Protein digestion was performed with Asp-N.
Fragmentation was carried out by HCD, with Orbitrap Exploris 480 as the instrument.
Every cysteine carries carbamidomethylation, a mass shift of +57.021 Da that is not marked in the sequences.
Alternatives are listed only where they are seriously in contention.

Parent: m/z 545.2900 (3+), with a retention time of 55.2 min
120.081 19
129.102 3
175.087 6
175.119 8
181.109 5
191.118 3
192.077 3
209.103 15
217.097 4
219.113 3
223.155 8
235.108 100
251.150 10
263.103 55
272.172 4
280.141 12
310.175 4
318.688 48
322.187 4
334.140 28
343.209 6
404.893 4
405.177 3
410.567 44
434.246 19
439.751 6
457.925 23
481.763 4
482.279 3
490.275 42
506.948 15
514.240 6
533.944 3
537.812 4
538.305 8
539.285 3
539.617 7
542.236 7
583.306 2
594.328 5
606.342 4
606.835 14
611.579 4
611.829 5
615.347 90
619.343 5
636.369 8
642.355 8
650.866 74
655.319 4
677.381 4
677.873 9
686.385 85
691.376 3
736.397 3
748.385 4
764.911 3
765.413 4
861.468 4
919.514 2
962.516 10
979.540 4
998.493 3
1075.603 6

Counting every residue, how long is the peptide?
The peptide is 14 residues long.

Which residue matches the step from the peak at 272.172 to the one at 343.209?
The separation is 71.037, consistent with alanine (A) at residue mass 71.037.

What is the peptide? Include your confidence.
DFAAHLTLEHRAPR
Confidence: 0.99

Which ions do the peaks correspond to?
{"y1": 175.12, "y2": 272.17, "y3": 343.21, "y5": 636.37, "y5++": 318.69, "y6": 765.41, "y7++": 439.75, "y8": 979.54, "y8++": 490.28, "y10++": 615.35, "y11++": 650.87, "y11+++": 434.25, "y12++": 686.39, "y12+++": 457.93, "y13+++": 506.95, "b2": 263.10, "b3": 334.14, "b4": 405.18, "b5": 542.24, "b6": 655.32, "b9": 998.49, "y4-NH3": 482.28, "y5-NH3": 619.34, "y5-NH3++": 310.18, "y6-NH3": 748.39, "y7-NH3": 861.47, "y8-NH3": 962.52, "y8-NH3++": 481.76, "y9-NH3": 1075.60, "y9-H2O++": 537.81, "y9-NH3++": 538.31, "y10-H2O++": 606.34, "y10-NH3++": 606.84, "y11-NH3++": 642.36, "y12-H2O++": 677.38, "y12-NH3++": 677.87, "a2": 235.11, "a5": 514.24, "precursor-H2O+++": 539.29, "precursor-NH3+++": 539.62, "internal AH-CO": 181.11, "internal FA-CO": 191.12, "internal AH": 209.10, "internal FA": 219.11, "internal HL-CO": 223.16, "internal HL": 251.15, "internal AAH": 280.14, "internal AHL": 322.19, "immonium F": 120.08}